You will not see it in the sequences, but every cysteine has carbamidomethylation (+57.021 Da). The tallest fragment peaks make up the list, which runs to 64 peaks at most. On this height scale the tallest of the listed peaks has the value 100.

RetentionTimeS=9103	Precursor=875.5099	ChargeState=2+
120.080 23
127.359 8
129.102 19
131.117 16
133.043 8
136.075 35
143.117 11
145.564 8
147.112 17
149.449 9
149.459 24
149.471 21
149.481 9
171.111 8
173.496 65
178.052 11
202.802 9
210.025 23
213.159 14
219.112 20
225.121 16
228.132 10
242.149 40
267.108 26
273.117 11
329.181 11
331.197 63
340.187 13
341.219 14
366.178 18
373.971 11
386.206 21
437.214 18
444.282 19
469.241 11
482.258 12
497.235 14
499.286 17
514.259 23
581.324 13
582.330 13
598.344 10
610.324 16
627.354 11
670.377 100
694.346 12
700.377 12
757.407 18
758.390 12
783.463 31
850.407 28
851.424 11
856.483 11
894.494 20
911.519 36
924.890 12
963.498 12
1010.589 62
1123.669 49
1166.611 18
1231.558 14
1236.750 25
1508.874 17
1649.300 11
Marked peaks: y1 +K = 147.11 | y3 +PS = 331.20 | y4 +L = 444.28 | y6 +PE = 670.38 | y7 +L = 783.46 | y8 +Q = 911.52 | y9 +V = 1010.59 | y10 +L = 1123.67 | y11 +L = 1236.75 | y14 +SNA = 1508.87 | b2 +LQ = 242.15 | b3 +S = 329.18 | b5 +NA = 514.26 | y1-H2O = 129.10 | y8-NH3 = 894.49 | b2-NH3 = 225.12 | b5-NH3 = 497.24 | b6-NH3 = 610.32 | internal LV = 213.16 | internal VQ = 228.13 | internal SNA = 273.12 | internal LPE = 340.19 | internal LVQ = 341.22 | internal SNAL = 386.21
Call: LQSNALLVQLPELPSK [99%]
Formula: C79H136N20O24; Calculated monoisotopic mass: 1749.0036 Da; Explained intensity: 51%; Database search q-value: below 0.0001; Protein match: Sorting nexin-10 (Snx10, Q9CWT3); Observed mass: 1749.005 Da

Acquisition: organism=Mus musculus. Protein digestion was performed with trypsin. Which instrument and fragmentation? Orbitrap Fusion Lumos and HCD.